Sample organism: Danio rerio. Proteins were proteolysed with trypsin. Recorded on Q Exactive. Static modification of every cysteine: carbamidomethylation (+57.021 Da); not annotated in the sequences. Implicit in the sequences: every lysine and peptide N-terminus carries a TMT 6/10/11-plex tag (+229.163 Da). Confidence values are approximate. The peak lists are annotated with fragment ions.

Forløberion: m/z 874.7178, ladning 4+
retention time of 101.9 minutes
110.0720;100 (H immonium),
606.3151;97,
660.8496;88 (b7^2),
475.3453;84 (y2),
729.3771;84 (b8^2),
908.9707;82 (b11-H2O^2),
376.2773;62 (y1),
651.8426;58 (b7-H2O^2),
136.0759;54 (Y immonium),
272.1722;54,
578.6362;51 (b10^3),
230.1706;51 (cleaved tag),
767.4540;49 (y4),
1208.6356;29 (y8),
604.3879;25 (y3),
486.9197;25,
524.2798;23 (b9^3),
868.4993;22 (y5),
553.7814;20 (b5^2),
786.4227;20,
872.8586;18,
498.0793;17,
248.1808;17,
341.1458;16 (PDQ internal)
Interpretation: CKDDELTHLYTLILNPDQTYEVK [99%]
Elemental formula: C148[13C]12H254N33[15N]3O48S; Precursor error: -4.4 ppm; Intensity explained: 78%; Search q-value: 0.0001; Protein match: Calreticulin (calr3b, A0A0R4IL29); Position in protein: 164-186; Residues the ladder does not order: C1-E5, L6-T7, T11-N15, P16-Q18